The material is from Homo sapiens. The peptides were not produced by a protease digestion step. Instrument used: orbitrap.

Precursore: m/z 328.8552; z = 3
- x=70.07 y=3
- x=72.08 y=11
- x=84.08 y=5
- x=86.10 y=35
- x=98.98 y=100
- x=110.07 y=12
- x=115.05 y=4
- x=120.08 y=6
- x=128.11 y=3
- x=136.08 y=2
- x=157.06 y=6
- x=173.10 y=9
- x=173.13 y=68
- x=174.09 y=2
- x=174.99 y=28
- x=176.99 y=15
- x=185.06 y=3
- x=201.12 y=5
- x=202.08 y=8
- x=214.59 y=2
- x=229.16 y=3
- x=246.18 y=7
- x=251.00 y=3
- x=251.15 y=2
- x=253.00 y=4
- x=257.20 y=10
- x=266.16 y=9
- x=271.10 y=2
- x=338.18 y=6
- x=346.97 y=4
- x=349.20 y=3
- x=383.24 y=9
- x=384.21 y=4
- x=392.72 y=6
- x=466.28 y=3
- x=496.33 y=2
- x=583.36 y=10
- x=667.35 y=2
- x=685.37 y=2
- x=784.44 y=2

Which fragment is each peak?
- 246.18: y2+ +KV
- 383.24: y3+ +H
- 496.33: y4+ +L
- 583.36: y5+ +S
- 349.20: y6++ +N
- 784.44: y7+ +S
- 392.72: y7++
- 201.12: b2+ +SL
- 229.16: y2-NH3+
- 384.21: y7-NH3++
- 173.13: a2+
- 174.09: SN-CO internal
- 202.08: SN internal
- 251.15: LH internal
- 266.16: HK internal
- 338.18: SLH internal
- 466.28: SLHK internal
- 72.08: imm V
- 84.08: imm K-NH3
- 86.10: imm L/I
- 110.07: imm H

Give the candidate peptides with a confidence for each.
SLSNSLHKV (very high)

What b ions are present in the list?
b2.

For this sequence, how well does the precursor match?
The calculated m/z equals 328.8539; accordingly, the error equals +3.8 ppm.

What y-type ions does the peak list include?
y2, y3, y4, y5, y6 and y7.